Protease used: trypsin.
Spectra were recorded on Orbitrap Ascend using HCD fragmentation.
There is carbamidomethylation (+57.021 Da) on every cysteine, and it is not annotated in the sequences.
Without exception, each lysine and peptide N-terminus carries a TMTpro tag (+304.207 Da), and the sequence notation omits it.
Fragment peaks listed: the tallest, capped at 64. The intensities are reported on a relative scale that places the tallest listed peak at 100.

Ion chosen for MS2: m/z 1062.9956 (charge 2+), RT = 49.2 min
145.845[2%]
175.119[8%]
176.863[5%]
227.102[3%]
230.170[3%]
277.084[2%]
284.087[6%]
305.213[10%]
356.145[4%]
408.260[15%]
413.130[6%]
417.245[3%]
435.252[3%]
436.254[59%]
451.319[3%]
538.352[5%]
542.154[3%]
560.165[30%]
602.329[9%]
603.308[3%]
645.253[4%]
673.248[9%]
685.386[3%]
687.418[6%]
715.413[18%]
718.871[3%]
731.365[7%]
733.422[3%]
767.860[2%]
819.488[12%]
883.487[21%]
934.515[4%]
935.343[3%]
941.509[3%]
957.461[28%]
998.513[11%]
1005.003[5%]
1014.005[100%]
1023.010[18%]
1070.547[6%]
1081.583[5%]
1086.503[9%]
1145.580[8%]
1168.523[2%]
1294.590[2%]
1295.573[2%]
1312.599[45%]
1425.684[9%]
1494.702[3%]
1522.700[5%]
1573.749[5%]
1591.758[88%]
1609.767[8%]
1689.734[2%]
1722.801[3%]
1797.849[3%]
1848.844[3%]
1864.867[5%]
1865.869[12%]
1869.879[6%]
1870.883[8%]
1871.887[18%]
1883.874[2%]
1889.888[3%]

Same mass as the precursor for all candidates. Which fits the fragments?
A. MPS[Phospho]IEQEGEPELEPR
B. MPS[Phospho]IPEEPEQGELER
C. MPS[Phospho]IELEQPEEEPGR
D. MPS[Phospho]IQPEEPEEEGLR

Answer: B (MPS[Phospho]IPEEPEQGELER).

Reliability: very strong, 99%
What each peak is:
175.119	y(1)
417.245	y(3)
603.308	y(5)
731.365	y(6)
957.461	y(8)
1086.503	y(9)
1312.599	y(11)
1425.684	y(12)
1689.734	y(14)
436.254	b(1)
1168.523	b(7)
1294.590	y(11)-H2O
1295.573	y(11)-NH3
1494.702	y(13)-H3PO4
1591.758	y(14)-H3PO4
602.329	b(3)-H3PO4
715.413	b(4)-H3PO4
941.509	b(6)-H3PO4
1070.547	b(7)-H3PO4
408.260	a(1)
1014.005	parent-H3PO4^2+
227.102	int(PE)
356.145	int(PEE)
305.213	cleaved tag